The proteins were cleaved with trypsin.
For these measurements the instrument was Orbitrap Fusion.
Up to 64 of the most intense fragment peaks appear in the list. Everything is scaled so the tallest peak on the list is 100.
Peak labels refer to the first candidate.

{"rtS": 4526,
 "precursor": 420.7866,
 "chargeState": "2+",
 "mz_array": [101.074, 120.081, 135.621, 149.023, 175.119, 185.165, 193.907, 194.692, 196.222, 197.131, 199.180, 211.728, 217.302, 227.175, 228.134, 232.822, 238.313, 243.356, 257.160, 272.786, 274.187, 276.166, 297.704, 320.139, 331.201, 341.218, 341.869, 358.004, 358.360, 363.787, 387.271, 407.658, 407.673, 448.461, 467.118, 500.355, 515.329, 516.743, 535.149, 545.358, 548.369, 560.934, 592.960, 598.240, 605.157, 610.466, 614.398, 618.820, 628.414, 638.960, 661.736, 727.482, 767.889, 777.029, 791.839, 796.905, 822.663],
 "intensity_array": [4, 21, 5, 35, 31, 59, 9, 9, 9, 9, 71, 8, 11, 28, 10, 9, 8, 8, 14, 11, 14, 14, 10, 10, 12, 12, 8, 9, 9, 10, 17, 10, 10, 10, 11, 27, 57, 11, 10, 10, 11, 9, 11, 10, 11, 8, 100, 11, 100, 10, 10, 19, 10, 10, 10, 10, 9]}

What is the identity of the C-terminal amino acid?
Arginine, written R.

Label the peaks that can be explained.
175.12: y1 +R
274.19: y2 +V
387.27: y3 +I
515.33: y5 +GA
614.40: y6 +V
727.48: y7 +L
227.18: b2 +LL
257.16: y2-NH3
199.18: a2
228.13: int(VGA)
341.22: int(LVGA)

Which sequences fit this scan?
LLVGAIVR (firm)

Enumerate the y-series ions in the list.
y1, y2, y3, y5, y6 and y7.

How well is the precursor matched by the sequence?
Compared with the calculated m/z (420.7869), the error amounts to -0.7 ppm.